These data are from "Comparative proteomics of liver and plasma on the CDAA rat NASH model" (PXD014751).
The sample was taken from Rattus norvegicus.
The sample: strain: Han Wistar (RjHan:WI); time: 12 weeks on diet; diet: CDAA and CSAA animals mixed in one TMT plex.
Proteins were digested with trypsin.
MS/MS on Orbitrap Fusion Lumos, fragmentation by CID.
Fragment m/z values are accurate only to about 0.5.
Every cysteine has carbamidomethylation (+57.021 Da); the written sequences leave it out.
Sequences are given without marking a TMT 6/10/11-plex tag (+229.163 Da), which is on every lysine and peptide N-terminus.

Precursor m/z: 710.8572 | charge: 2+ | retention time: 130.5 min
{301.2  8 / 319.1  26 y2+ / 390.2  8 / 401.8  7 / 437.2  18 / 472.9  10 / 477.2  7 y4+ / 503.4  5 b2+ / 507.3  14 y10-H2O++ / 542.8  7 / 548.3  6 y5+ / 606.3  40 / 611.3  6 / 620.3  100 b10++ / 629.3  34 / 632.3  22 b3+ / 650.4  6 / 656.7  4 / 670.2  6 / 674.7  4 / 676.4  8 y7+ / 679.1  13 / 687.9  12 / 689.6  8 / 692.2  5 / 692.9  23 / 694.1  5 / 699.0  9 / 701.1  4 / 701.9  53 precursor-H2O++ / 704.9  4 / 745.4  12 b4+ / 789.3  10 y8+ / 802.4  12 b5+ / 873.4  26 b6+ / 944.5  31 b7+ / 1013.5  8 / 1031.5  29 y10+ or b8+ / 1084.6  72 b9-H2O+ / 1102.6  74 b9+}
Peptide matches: {"CLELGAASAHY": 0.99}
Formula: C59[13C]4H98N15[15N]O19S; Theoretical neutral mass: 1419.7019 Da; Precursor mass error: -1.5 ppm; Intensity explained: 67%; Bonds covered: 8 of 10; Cleavage: one end was not made by the enzyme